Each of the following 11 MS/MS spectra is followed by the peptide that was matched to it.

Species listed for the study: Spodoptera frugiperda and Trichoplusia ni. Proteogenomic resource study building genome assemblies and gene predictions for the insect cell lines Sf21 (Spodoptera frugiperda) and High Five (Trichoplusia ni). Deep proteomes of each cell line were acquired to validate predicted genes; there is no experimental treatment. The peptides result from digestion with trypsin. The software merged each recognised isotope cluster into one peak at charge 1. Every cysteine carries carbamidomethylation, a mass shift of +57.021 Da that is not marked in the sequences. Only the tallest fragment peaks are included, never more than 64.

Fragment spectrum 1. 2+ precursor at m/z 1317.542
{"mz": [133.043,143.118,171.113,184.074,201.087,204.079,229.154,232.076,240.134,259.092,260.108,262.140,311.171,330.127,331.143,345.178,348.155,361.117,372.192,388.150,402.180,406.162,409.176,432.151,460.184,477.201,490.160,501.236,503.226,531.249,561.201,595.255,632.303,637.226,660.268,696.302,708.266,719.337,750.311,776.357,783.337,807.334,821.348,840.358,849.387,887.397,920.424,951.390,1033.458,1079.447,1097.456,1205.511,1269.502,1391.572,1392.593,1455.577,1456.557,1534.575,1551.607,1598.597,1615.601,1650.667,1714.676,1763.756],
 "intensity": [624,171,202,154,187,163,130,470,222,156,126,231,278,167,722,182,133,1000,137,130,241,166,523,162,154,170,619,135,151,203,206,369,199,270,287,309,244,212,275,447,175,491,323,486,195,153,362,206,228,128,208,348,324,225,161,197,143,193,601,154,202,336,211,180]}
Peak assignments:
262.140: y2+ +DK
409.176: y3+ +M(ox)
595.255: y4+ +W
696.302: y5+ +T
783.337: y6+ +S
840.358: y7+ +G
1097.456: y9+ +EQ
1269.502: y11+ +GD
1455.577: y13+ +GE
1615.601: y14+ +C
1714.676: y15+ +V
171.113: b2+ +AV
331.143: b3+ +C
402.180: b4+ +A
660.268: b6+ +EE
807.334: b7+ +F
920.424: b8+ +L
345.178: y3-CH4SO+
632.303: y5-CH4SO+
719.337: y6-CH4SO+
776.357: y7-CH4SO+
951.390: y8-NH3+
1033.458: y9-CH4SO+
1079.447: y9-H2O+
1205.511: y11-CH4SO+
1391.572: y13-CH4SO+
1551.607: y14-CH4SO+
1650.667: y15-CH4SO+
1763.756: y16-CH4SO+
143.118: a2+
330.127: internal AEE
361.117: internal CAE
388.150: internal EEF-H2O
406.162: internal EEF
460.184: internal VCAE
477.201: internal AEEF
490.160: internal CAEE
133.043: C(cam) immonium
Sequence: AVCAEEFLVCGEGDEQGSTWM(ox)DK, confident
Calculated monoisotopic mass: 2633.0720 Da
Explained intensity: 70%
Cleavages seen: 16 of 22
Measured neutral mass: 2633.069 Da
Stretches of unproven order: A1-V2, G11-E12, G13-D14, E15-Q16, D22-K23

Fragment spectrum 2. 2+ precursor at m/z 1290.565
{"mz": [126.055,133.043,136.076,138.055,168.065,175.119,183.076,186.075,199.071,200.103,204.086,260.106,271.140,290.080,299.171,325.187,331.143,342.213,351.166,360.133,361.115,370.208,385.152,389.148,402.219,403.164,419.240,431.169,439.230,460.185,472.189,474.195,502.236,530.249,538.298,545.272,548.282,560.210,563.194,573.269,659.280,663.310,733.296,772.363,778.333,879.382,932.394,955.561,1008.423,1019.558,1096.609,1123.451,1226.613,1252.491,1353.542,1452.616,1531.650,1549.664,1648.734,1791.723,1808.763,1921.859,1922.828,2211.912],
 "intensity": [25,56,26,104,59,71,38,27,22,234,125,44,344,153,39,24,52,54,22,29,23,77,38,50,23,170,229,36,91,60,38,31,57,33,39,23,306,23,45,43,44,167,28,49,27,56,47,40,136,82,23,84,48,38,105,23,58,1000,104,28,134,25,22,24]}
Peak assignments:
175.119: y1+ +R
419.240: y3+ +PF
548.282: y4+ +E
663.310: y5+ +D
778.333: y6+ +D
879.382: y7+ +T
1008.423: y8+ +E
1123.451: y9+ +D
1252.491: y10+ +E
1353.542: y11+ +T
1452.616: y12+ +V
1549.664: y13+ +P
1648.734: y14+ +V
1808.763: y15+ +C
1921.859: y16+ +L
200.103: b2+ +AQ
271.140: b3+ +A
370.208: b4+ +V
659.280: b6+ +CE
772.363: b7+ +L
932.394: b8+ +C
1531.650: y13-H2O+
1791.723: y15-NH3+
183.076: b2-NH3+
342.213: a4+
260.106: internal VC
290.080: internal CE
299.171: internal QAV
331.143: internal AVC
385.152: internal CEL-H2O
389.148: internal VCE
403.164: internal CEL
460.185: internal AVCE
502.236: internal VCEL
563.194: internal CELC
133.043: C(cam) immonium
Sequence: AQAVCELCVPVTEDETDDEPFR, confident
Calculated monoisotopic mass: 2579.1156 Da
Explained intensity: 79%
Cleavages seen: 18 of 21
Measured neutral mass: 2579.115 Da
Stretches of unproven order: A1-Q2, C5-E6, P20-F21

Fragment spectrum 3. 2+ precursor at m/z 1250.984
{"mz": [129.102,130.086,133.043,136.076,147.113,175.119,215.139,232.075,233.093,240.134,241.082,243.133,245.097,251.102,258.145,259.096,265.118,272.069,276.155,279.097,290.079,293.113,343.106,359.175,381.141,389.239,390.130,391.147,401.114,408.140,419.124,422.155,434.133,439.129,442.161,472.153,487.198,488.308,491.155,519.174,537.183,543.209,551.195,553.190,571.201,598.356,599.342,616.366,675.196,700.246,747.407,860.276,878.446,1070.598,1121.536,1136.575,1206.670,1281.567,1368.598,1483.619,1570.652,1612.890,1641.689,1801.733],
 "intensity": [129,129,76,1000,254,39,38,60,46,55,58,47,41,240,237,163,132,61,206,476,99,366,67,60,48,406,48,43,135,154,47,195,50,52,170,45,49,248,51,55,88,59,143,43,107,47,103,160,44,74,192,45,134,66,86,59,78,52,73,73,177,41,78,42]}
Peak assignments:
147.113: y1+ +K
276.155: y2+ +E
389.239: y3+ +L
488.308: y4+ +V
616.366: y5+ +Q
747.407: y6+ +M
878.446: y7+ +M
1121.536: y9+ +NE
1281.567: y10+ +C
1368.598: y11+ +S
1483.619: y12+ +D
1570.652: y13+ +S
1641.689: y14+ +A
1801.733: y15+ +C
279.097: b2+ +YD
442.161: b3+ +Y
571.201: b4+ +E
700.246: b5+ +E
860.276: b6+ +C
129.102: y1-H2O+
130.086: y1-NH3+
258.145: y2-H2O+
598.356: y5-H2O+
599.342: y5-NH3+
553.190: b4-H2O+
251.102: a2+
543.209: a4+
215.139: internal LE-CO
232.075: internal CA
243.133: internal LE
265.118: internal YE-CO
272.069: internal EC-H2O
290.079: internal EC
293.113: internal YE
359.175: internal MQV
390.130: internal DYE-H2O
391.147: internal MMQ
401.114: internal EEC-H2O
408.140: internal DYE
419.124: internal EEC
422.155: internal YEE
434.133: internal CASD
491.155: internal SCNE
537.183: internal DYEE
133.043: C(cam) immonium
136.076: Y immonium
Sequence: YDYEECASDSCNEMMQVLEK, confident
Calculated monoisotopic mass: 2499.9539 Da
Explained intensity: 86%
Cleavages seen: 17 of 19
Measured neutral mass: 2499.953 Da
Stretches of unproven order: Y1-D2, N12-E13

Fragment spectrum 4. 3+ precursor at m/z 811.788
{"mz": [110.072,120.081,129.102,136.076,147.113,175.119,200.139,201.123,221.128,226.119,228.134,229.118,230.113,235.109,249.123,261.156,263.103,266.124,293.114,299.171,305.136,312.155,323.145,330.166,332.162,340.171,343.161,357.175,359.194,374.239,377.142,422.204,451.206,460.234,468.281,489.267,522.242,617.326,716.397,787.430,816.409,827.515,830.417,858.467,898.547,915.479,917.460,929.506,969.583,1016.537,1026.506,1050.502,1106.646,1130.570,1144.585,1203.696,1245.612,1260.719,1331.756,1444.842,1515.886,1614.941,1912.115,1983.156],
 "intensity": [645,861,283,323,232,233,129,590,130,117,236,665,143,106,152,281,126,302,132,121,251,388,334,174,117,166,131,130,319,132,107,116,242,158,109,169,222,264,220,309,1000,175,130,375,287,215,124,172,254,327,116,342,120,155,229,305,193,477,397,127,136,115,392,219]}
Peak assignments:
175.119: y1+ +R
827.515: y9+
898.547: y10+ +A
969.583: y11+ +A
1106.646: y12+ +H
1203.696: y13+ +P
1260.719: y14+ +G
1331.756: y15+ +A
1444.842: y16+ +L
1515.886: y17+ +A
1614.941: y18+ +V
1912.115: y21+ +PTV
1983.156: y22+ +A
323.145: b3+ +NAH
451.206: b4+ +Q
522.242: b5+ +A
305.136: b3-H2O+
226.119: internal AGP
228.134: internal GVA
468.281: internal PTVVA
110.072: H immonium
Sequence: NAHQAPTVVALAGPHAAGGVALLAAR, confident
Calculated monoisotopic mass: 2432.3401 Da
Explained intensity: 33%
Cleavages seen: 14 of 25
Protein match: Enhancer of mRNA-decapping protein 3 (LOC118265890, A0A9R0CZG8)
Residues: 325-350
Protein's organism: Spodoptera frugiperda
Measured neutral mass: 2432.342 Da
Stretches of unproven order: N1-H3, P6-V8, G18-A25

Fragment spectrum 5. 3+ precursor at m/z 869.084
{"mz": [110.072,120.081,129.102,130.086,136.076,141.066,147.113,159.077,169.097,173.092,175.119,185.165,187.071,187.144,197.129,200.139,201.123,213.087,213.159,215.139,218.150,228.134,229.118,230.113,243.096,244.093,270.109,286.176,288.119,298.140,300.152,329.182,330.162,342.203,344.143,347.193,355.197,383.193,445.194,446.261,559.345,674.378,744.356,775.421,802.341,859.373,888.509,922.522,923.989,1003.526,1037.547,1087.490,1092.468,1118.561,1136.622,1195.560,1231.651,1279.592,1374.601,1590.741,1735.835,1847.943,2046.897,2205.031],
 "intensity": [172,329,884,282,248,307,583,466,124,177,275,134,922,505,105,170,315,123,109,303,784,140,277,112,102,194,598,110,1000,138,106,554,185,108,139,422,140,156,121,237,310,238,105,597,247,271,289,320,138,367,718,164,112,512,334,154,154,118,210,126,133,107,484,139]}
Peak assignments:
147.113: y1+ +K
218.150: y2+ +A
347.193: y3+ +E
446.261: y4+ +V
559.345: y5+ +L
674.378: y6+ +D
775.421: y7+ +T
888.509: y8+ +L
1003.526: y9+ +D
1118.561: y10+ +D
1231.651: y11+ +L
1590.741: y14+ +DED
2205.031: y19+
187.071: b2+ +GE
288.119: b3+ +T
1374.601: b12+
859.373: b15++ +LDD
2046.897: b18+ +LTD
129.102: y1-H2O+
130.086: y1-NH3+
200.139: y2-H2O+
201.123: y2-NH3+
329.182: y3-H2O+
330.162: y3-NH3+
270.109: b3-H2O+
383.193: b4-H2O+
159.077: a2+
185.165: internal LV-CO
187.144: internal TL-CO
197.129: internal TL-H2O
213.159: internal LV
215.139: internal TL
228.134: internal LN
229.118: internal DL
244.093: internal NE
342.203: internal LVE
344.143: internal DLD
445.194: internal DDLT
Sequence: GETLNEDKKDEDLDDLTDLVEAK, confident
Calculated monoisotopic mass: 2604.2290 Da
Explained intensity: 72%
Cleavages seen: 15 of 22
Measured neutral mass: 2604.230 Da
Stretches of unproven order: G1-E2, N5-K9, D10-D12

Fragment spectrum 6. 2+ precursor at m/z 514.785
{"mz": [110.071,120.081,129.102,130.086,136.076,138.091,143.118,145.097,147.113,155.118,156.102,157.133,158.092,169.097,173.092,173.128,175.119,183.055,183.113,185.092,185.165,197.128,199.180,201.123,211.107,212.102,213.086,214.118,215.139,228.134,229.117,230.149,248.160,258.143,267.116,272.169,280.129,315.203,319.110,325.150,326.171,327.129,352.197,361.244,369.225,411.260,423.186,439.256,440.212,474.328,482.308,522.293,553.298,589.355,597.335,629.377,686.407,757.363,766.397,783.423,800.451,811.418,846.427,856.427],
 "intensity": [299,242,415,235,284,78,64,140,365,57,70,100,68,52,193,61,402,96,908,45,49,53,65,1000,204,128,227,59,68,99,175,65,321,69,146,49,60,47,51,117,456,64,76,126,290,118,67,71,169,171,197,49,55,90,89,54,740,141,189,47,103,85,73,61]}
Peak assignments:
147.113: y1+ +K
248.160: y2+ +T
361.244: y3+ +I
474.328: y4+ +L
589.355: y5+ +D
686.407: y6+ +P
800.451: y7+ +N
229.117: b2+ +EV
440.212: b4+ +NP
129.102: y1-H2O+
130.086: y1-NH3+
230.149: y2-H2O+
783.423: y7-NH3+
211.107: b2-H2O+
325.150: b3-H2O+
423.186: b4-NH3+
201.123: a2+
326.171: internal PDL
327.129: internal NPD
439.256: internal PDLI
Sequence: EVNPDLITK, confident
Calculated monoisotopic mass: 1027.5550 Da
Explained intensity: 46%
Cleavages seen: 7 of 8
Measured neutral mass: 1027.555 Da
Stretches of unproven order: E1-V2

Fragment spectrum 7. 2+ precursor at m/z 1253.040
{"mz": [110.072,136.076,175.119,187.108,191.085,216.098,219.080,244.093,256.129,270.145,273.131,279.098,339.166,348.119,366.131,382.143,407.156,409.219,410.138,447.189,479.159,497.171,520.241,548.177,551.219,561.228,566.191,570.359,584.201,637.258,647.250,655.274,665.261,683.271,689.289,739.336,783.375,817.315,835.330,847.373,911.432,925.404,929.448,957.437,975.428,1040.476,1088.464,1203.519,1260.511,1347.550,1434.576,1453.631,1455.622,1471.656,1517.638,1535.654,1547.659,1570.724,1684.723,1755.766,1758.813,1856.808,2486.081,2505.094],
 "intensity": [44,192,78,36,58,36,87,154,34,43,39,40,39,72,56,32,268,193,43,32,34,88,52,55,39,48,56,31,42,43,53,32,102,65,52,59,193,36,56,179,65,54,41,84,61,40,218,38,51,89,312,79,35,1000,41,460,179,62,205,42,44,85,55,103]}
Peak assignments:
175.119: y1+ +R
847.373: y7+
975.428: y8+ +Q
1535.654: y13+
219.080: b2+ +SM
382.143: b3+ +Y
497.171: b4+ +D
584.201: b5+ +S
683.271: b6+ +V
1755.766: b16+
783.375: y7-CH4SO+
911.432: y8-CH4SO+
1040.476: y9-CH4SO+
1471.656: y13-CH4SO+
1517.638: y13-H2O+
1570.724: y14-CH4SO+
1758.813: y16-CH4SO+
479.159: b4-H2O+
566.191: b5-H2O+
665.261: b6-H2O+
191.085: a2+
655.274: a6+
348.119: internal YDS-H2O
366.131: internal YDS
407.156: internal NYE
410.138: internal MYD
561.228: internal PGNYE
689.289: internal PGNYEQ
136.076: Y immonium
Sequence: SMYDSVSTVPGNYEQPANNEM(ox)R, probable
Calculated monoisotopic mass: 2504.0584 Da
Explained intensity: 57%
Cleavages seen: 10 of 21
Protein match: SFRICE_020470 (LOC118262469, A0A2H1W7U5)
Residues: 48-69
Protein's organism: Spodoptera frugiperda
Measured neutral mass: 2504.065 Da
Stretches of unproven order: S1-M2, S7-V9, P10-E14, A17-M21

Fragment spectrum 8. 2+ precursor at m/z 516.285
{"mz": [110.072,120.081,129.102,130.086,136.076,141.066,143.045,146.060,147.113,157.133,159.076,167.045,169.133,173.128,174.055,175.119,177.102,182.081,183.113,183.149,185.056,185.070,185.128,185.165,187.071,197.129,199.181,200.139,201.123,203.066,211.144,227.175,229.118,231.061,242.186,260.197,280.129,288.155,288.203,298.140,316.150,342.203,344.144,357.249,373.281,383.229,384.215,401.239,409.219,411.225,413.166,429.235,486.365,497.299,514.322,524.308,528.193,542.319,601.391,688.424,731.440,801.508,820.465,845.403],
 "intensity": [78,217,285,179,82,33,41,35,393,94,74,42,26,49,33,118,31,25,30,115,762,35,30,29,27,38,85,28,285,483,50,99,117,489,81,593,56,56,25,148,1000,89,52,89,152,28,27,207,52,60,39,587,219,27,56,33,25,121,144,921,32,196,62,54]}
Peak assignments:
147.113: y1+ +K
260.197: y2+ +L
373.281: y3+ +I
486.365: y4+ +L
601.391: y5+ +D
688.424: y6+ +S
801.508: y7+ +I
231.061: b2+ +DD
344.144: b3+ +I
129.102: y1-H2O+
130.086: y1-NH3+
242.186: y2-H2O+
413.166: b4-H2O+
528.193: b5-H2O+
203.066: a2+
316.150: a3+
173.128: internal IS-CO
183.113: internal IS-H2O
199.181: internal LI-CO
201.123: internal IS
227.175: internal LI
229.118: internal DI
342.203: internal DLI
429.235: internal ISDL
Sequence: DDISDLILK, confident
Calculated monoisotopic mass: 1030.5546 Da
Explained intensity: 67%
Cleavages seen: 7 of 8
Protein match: Uncharacterized protein LOC118275069 (LOC118275069, A0A9R0EPK9)
Residues: 304-312
Protein's organism: Spodoptera frugiperda
Measured neutral mass: 1030.555 Da
Stretches of unproven order: none

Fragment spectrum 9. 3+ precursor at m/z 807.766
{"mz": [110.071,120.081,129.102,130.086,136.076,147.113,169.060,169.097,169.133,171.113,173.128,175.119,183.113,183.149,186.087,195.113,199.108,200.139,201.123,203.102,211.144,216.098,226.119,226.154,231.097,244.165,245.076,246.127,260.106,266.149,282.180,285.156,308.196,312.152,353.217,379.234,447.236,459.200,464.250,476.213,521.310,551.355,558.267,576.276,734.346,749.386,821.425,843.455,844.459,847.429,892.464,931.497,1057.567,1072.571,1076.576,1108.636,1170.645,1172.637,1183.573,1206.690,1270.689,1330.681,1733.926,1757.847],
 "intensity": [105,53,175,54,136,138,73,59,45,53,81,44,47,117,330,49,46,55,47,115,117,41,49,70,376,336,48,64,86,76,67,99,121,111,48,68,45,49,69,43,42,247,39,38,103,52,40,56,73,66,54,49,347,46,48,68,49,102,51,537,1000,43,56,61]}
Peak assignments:
147.113: y1+ +K
244.165: y2+ +P
551.355: y5+ +PPL
1733.926: y16+
211.144: b2+ +LP
1757.847: b16+
129.102: y1-H2O+
130.086: y1-NH3+
226.154: y2-H2O+
183.149: a2+
110.071: H immonium
136.076: Y immonium
Sequence: LPTNYVGIGGYHIQDEIPPLPK, probable
Calculated monoisotopic mass: 2420.2740 Da
Explained intensity: 23%
Cleavages seen: 6 of 21
Measured neutral mass: 2420.276 Da
Stretches of unproven order: L1-P2, T3-V6, G7-E16, P18-L20

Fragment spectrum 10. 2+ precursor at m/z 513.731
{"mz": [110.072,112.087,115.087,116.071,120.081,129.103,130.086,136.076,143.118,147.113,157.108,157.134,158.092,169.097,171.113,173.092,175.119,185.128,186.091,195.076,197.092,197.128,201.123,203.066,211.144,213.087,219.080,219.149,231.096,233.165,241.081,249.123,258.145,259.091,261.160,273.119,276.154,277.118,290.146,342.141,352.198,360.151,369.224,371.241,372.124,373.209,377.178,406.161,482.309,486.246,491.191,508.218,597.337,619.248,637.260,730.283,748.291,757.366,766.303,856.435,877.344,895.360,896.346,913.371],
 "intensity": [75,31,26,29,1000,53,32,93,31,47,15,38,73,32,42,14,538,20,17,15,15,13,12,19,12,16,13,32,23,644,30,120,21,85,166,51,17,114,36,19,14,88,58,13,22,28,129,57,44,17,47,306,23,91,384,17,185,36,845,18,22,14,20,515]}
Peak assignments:
175.119: y1+ +R
290.146: y2+ +D
377.178: y3+ +S
508.218: y4+ +M
637.260: y5+ +E
766.303: y6+ +E
913.371: y7+ +F
261.160: b2+ +IF
157.108: y1-H2O+
158.092: y1-NH3+
273.119: y2-NH3+
360.151: y3-NH3+
491.191: y4-NH3+
619.248: y5-H2O+
748.291: y6-H2O+
895.360: y7-H2O+
896.346: y7-NH3+
233.165: a2+
203.066: internal SD
219.080: internal MS
231.096: internal EE-CO
241.081: internal EE-H2O
249.123: internal FE-CO
259.091: internal EE
277.118: internal FE
406.161: internal FEE
112.087: R-NH3 immonium
120.081: F immonium
Sequence: IFEEMSDR, confident
Calculated monoisotopic mass: 1025.4488 Da
Explained intensity: 85%
Cleavages seen: 7 of 7
Measured neutral mass: 1025.447 Da
Stretches of unproven order: none

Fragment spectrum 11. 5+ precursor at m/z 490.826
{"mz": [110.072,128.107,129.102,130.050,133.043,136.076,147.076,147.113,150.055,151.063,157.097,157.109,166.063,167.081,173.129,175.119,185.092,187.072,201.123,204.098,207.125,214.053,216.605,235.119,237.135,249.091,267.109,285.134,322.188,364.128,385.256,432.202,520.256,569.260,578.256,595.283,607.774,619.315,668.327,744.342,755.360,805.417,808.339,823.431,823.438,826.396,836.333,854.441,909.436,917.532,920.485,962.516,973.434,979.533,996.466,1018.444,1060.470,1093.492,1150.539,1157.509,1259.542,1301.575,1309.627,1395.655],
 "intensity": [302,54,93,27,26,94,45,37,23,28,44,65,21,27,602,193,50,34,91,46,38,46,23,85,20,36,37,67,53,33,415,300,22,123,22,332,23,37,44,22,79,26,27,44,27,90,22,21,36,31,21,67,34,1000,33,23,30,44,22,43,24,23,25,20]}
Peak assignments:
175.119: y1+ +R
432.202: y3+ +PC
216.605: y3++
569.260: y4+ +H
285.134: y4++
668.327: y5+ +V
755.360: y6+ +S
826.396: y7+ +A
973.434: y8+ +M(ox)
1060.470: y9+ +S
1157.509: y10+ +P
607.774: y11++ +G
1301.575: y12+ +S
201.123: b2+ +TV
157.109: y1-H2O+
909.436: y8-CH4SO+
996.466: y9-CH4SO+
1150.539: y11-CH4SO+
1018.444: b9-H2O+
173.129: a2+
110.072: H immonium
133.043: C(cam) immonium
Sequence: TVTM(ox)ESHPHLSGPSM(ox)ASVHPCR, confident
Calculated monoisotopic mass: 2449.0937 Da
Explained intensity: 41%
Cleavages seen: 12 of 21
Measured neutral mass: 2449.094 Da
Stretches of unproven order: T1-V2, T3-L10, P20-C21